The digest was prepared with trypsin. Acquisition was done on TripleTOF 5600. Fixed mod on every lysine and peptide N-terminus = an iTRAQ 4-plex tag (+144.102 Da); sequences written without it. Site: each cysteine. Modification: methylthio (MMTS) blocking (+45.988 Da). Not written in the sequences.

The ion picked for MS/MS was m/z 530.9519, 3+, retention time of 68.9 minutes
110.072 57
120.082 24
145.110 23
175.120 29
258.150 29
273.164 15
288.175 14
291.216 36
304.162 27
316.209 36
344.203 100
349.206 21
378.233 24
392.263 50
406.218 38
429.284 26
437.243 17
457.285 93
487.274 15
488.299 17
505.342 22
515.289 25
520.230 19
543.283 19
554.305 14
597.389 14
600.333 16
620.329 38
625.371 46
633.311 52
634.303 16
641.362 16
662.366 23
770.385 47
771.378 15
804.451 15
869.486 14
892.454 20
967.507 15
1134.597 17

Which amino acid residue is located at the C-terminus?
Arginine (R).

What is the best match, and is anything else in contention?
AGALPAPVHISEER
Conf.: confident
Not ruled out: none found

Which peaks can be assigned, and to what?
344.20 (b3); 457.29 (b4); 110.07 (H immonium); 633.31 (y5); 770.39 (y6); 625.37 (b6); 316.21 (a3); 175.12 (y1); 304.16 (y2); 145.11 (cleaved tag); 520.23 (y4); 1134.60 (y10); 273.16 (b2)

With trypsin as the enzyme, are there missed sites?
It has none.